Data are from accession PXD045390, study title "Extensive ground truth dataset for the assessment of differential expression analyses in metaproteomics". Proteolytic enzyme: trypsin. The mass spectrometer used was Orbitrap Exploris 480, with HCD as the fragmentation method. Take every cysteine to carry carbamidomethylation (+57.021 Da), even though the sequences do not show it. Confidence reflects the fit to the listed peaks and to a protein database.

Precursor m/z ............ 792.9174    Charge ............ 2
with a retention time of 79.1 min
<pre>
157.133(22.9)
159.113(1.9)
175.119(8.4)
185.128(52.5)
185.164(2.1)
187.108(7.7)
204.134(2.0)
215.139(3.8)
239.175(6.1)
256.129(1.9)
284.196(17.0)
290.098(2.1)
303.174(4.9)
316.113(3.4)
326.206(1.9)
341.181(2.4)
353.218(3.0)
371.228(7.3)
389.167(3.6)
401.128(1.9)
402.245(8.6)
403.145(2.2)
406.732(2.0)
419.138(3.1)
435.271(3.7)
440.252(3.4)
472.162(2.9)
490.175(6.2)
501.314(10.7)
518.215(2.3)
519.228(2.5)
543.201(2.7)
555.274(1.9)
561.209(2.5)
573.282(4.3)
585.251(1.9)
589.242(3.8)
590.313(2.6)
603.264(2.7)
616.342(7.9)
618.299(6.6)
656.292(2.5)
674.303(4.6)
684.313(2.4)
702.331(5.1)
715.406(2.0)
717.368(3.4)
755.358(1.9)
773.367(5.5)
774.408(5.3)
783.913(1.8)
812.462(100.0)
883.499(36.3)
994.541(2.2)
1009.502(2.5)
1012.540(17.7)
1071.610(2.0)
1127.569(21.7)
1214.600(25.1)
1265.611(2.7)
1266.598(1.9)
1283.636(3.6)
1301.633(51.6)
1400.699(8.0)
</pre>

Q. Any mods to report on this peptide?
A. No.

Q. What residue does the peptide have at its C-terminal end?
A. R = arginine.

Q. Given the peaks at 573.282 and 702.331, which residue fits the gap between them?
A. The residue matching the gap of 129.049 is glutamate (E), residue mass 129.043.

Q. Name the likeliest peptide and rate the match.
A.
1. ALVSSDEAPVDVVQR - very high

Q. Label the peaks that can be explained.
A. {"175.119": "y1 +R", "303.174": "y2 +Q", "402.245": "y3 +V", "501.314": "y4 +V", "616.342": "y5 +D", "715.406": "y6 +V", "812.462": "y7 +P", "406.732": "y7²⁺", "883.499": "y8 +A", "1012.540": "y9 +E", "1127.569": "y10 +D", "1214.600": "y11 +S", "1301.633": "y12 +S", "1400.699": "y13 +V", "185.128": "b2 +AL", "284.196": "b3 +V", "371.228": "b4 +S", "573.282": "b6 +SD", "702.331": "b7 +E", "773.367": "b8 +A", "353.218": "b4-H2O", "440.252": "b5-H2O", "555.274": "b6-H2O", "684.313": "b7-H2O", "755.358": "b8-H2O", "157.133": "a2", "783.913": "precursor-H2O²⁺", "159.113": "int(VS-CO)", "187.108": "int(VS)", "290.098": "int(SSD)", "316.113": "int(DEA)", "389.167": "int(VSSD)", "403.145": "int(SDEA)", "419.138": "int(SSDE)"}